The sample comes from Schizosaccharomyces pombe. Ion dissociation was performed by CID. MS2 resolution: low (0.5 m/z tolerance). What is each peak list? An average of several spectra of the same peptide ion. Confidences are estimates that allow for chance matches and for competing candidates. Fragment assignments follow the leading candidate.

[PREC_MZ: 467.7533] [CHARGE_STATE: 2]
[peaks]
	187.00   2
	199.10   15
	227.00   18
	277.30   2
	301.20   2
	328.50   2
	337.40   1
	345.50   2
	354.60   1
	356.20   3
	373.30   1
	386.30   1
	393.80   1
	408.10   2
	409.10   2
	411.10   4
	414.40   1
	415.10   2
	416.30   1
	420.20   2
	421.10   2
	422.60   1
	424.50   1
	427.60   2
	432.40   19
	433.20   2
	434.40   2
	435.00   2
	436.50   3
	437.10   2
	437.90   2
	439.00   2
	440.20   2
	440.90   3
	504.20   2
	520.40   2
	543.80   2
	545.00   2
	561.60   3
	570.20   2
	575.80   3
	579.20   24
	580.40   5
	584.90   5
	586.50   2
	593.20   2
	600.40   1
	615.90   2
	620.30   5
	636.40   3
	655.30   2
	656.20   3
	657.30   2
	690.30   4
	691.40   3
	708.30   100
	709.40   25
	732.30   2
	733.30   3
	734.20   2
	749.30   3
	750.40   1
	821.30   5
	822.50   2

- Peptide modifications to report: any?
  No, nothing to report.

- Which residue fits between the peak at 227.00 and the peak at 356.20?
  The two peaks differ by 129.20; this matches glutamate (E), residue mass 129.04.

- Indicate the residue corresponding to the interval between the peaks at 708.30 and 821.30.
  Delta = 113.00; match: leucine or isoleucine (L/I) (residue mass 113.08).

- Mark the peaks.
  199.10,a2
227.00,b2
356.20,b3
415.10,y4-NH3
432.40,y4
433.20,y4 M+1
579.20,y5
690.30,y6-H2O
708.30,y6
709.40,y6 M+1
821.30,y7

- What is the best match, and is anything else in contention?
  * LLEFNNGK [near certain, 98%]

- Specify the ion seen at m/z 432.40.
  The signal at m/z 432.40 is annotated y4: the last 4 residues (NNGK), charge 1+.

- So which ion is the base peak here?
  You are looking at y6 at m/z 708.30, which corresponds to the last 6 residues (EFNNGK), charge 1+.

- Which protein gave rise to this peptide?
  Putative glycine--tRNA ligase (grs1, Q10179), residues 233 to 240.

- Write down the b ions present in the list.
  b2 and b3.